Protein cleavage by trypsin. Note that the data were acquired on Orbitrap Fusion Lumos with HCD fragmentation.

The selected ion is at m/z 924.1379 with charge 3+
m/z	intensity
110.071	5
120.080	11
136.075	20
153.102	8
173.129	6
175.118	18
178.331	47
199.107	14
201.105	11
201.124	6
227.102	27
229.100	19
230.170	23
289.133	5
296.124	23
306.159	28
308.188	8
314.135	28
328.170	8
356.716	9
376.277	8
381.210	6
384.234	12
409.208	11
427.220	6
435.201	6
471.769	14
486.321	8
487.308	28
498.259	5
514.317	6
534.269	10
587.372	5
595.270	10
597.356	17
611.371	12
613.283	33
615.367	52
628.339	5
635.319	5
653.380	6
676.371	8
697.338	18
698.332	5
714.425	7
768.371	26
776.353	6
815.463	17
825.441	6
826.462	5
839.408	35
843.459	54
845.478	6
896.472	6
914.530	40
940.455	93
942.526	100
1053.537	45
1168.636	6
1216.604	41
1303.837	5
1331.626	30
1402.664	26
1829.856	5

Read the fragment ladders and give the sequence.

Neutral mass 2769.392 Da (precursor m/z 924.1379, 3+).

y ladder (C-terminus first), start = water + proton (19.018):
y1 175.118: +156.100 = R
y2 306.159: +131.041 = M
y3 435.201: +129.042 = E
y4 534.269: +99.068 = V
y5 697.338: +163.069 = Y
y6 768.371: +71.033 = A
y7 839.408: +71.037 = A
y8 940.455: +101.047 = T
y9 1053.537: +113.082 = L/I
y10 1216.604: +163.067 = Y
y11 1331.626: +115.022 = D
y12 1402.664: +71.038 = A
Taking the last y ion from MH+ leaves 1367.74 = residues not identified by this step

Here is the b series, read from the N-terminus and starting from a proton (1.007):
b2 487.308: +486.301 = maybe E + K(+229.16); order not shown
b3 615.367: +128.059 = Q
b5 843.459: +228.092 = maybe D + L/I, or E + V, or M + P, or N + N; order not shown
b6 942.526: +99.067 = V
b8 1168.636: +226.110 = maybe E + P; order not shown

From b 1168.636, y 1402.664 and the neutral mass: 200.11 = maybe L/I + S, or T + V; order not shown

Sequence with mass gaps: <gap 486.301>Q<gap 228.092>V<gap 226.110><gap 200.11>ADYLTAAYVEMR. Mass does not tell L from I, so L stands for either.

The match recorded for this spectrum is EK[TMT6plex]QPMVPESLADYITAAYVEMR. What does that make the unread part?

Gap 486.301 -> EK[TMT6plex] (486.300)
Gap 228.092 -> PM (228.093)
Gap 226.110 -> PE (226.095)
Gap 200.11 -> SL (200.116)
Its calculated mass is 2769.392 Da, and the precursor gives 2769.392.

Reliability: 99%
Peaks accounted for:
* 136.075 = Imm-Y
* 173.129 = int. SL-CO
* 175.118 = y1
* 199.107 = int. PE-CO
* 201.105 = int. PM-CO
* 201.124 = int. SL
* 227.102 = int. PE
* 229.100 = int. PM
* 230.170 = tag ion
* 289.133 = y2-NH3
* 296.124 = int. PES-H2O
* 306.159 = y2
* 308.188 = b3++
* 314.135 = int. PES
* 328.170 = int. PMV
* 356.716 = b4++
* 427.220 = int. PESL
* 435.201 = y3
* 471.769 = b6++
* 486.321 = int. K[TMT6plex]Q
* 487.308 = b2
* 498.259 = int. PESLA
* 534.269 = y4
* 587.372 = a3
* 597.356 = b3-H2O
* 613.283 = int. PESLAD
* 615.367 = b3
* 628.339 = b9++
* 697.338 = y5
* 768.371 = y6
* 815.463 = a5
* 825.441 = b5-H2O
* 839.408 = y7
* 843.459 = b5
* 914.530 = a6
* 940.455 = y8
* 942.526 = b6
* 1053.537 = y9
* 1168.636 = b8
* 1216.604 = y10
* 1331.626 = y11
* 1402.664 = y12